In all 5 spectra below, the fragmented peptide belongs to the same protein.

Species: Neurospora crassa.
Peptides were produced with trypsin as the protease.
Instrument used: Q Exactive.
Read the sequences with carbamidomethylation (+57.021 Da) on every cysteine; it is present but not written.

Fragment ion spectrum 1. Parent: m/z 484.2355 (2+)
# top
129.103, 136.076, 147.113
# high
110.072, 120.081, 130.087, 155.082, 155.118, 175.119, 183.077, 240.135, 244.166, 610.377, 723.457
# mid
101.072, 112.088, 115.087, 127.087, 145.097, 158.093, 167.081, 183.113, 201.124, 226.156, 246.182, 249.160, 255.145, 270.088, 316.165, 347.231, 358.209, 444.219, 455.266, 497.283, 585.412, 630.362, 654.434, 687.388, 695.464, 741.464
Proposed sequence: S(+79.97)IGPFAAPK
Assignment confidence: confident
Annotated peaks: y1 = 147.113, y2 = 244.166, y6 = 630.362, y7 = 687.388, y1-H2O = 129.103, y1-NH3 = 130.087, y2-H2O = 226.156, b2-H3PO4 = 183.113, b3-H3PO4 = 240.135, internal PFA = 316.165, immonium F = 120.081

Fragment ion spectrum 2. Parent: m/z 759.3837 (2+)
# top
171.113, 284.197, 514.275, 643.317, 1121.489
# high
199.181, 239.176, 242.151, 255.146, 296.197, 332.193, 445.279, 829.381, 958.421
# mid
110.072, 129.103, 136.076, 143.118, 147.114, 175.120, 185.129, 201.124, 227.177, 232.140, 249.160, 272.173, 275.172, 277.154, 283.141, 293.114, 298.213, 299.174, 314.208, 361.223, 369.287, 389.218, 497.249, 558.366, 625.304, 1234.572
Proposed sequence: VAIIYEADEPGQGR
Assignment confidence: confident
Annotated peaks: y1 = 175.120, y2 = 232.140, y5 = 514.275, y6 = 643.317, y8 = 829.381, y9 = 958.421, y10 = 1121.489, y11 = 1234.572, b2 = 171.113, b3 = 284.197, y5-NH3 = 497.249, y6-H2O = 625.304, a2 = 143.118, internal AI = 185.129, internal II-CO = 199.181, internal II = 227.177, internal IY-CO = 249.160, internal IY = 277.154, internal PGQ = 283.141, internal YE = 293.114, internal AII = 298.213, immonium Y = 136.076

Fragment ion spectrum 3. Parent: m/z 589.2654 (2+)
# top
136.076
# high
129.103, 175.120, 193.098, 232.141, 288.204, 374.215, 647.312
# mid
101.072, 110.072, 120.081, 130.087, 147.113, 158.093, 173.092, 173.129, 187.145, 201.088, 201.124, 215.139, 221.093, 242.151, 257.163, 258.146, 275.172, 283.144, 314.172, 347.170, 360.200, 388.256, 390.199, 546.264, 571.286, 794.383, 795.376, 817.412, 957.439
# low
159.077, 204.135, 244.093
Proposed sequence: GYYFTGDGAAR
Assignment confidence: confident
Annotated peaks: y1 = 175.120, y4 = 374.215, y6 = 546.264, y7 = 647.312, y8 = 794.383, y9 = 957.439, b2 = 221.093, y1-NH3 = 158.093, a2 = 193.098, internal TG = 159.077, internal DGA = 244.093, immonium F = 120.081, immonium Y = 136.076

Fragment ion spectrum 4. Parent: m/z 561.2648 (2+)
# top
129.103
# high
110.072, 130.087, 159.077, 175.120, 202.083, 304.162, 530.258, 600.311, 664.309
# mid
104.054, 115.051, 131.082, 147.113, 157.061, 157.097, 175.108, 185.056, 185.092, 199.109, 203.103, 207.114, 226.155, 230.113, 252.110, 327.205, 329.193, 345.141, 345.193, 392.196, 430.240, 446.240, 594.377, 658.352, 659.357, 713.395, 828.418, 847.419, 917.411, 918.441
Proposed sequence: TGADISM(+15.99)TPGR
Assignment confidence: confident
Annotated peaks: y1 = 175.120, y3 = 329.193, y4 = 430.240, y6 = 664.309, b2 = 159.077, b3 = 230.113, b4 = 345.141, y6-CH4SO = 600.311, y7-CH4SO = 713.395, y8-CH4SO = 828.418, a2 = 131.082, immonium M = 104.054

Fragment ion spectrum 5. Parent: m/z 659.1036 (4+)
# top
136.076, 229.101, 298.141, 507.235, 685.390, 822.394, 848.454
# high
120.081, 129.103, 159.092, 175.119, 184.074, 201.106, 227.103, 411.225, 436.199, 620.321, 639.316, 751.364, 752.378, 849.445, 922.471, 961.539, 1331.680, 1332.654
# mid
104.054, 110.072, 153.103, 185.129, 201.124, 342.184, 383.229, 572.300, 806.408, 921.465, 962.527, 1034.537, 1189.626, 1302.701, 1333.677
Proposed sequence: KGDTVAIYLPMIPEAIVAMLACTR
Assignment confidence: confident
Annotated peaks: y1 = 175.119, y3 = 436.199, y4 = 507.235, y5 = 620.321, y6 = 751.364, y7 = 822.394, y8 = 921.465, y9 = 1034.537, y12 = 1331.680, b6 = 572.300, b7 = 685.390, b8 = 848.454, b9 = 961.539, b11 = 1189.626, b12 = 1302.701, internal AI = 185.129, internal PM-CO = 201.106, internal TV = 201.124, internal PE = 227.103, internal PM = 229.101, internal PEA = 298.141, internal LPM = 342.184, internal IPEA = 411.225, internal PMIPEA = 639.316, immonium M = 104.054, immonium Y = 136.076, y8 isotope = 922.471

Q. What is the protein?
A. Acetyl-coenzyme A synthetase (acu-5, P16929).

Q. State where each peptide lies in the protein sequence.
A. VAIIYEADEPGQGR (111-124), KGDTVAIYLPMIPEAIVAMLACTR (149-172), TGADISMTPGR (239-249), GYYFTGDGAAR (511-521), SIGPFAAPK (603-611).

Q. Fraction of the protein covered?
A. Coverage 10% (69/667 residues).